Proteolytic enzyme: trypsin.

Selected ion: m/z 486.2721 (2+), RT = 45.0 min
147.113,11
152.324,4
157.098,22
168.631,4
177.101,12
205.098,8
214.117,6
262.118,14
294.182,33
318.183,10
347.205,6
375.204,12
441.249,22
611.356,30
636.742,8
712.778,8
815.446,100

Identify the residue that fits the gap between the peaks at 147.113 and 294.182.
The peaks are 147.069 apart, matching phenylalanine (F) with residue mass 147.068.

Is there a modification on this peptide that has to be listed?
Modifications to report: none.

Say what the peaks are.
y1 147.11 | b2 157.10 | internal GF-CO 177.10 | internal GF 205.10 | b3 214.12 | internal GFG 262.12 | y2 294.18 | internal FGL 318.18 | internal GFGL 375.20 | y3 441.25 | y5 611.36 | y7 815.45

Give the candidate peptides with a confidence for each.
1. GVGFGLFFK: almost certain, 99%

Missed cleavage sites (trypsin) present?
Zero.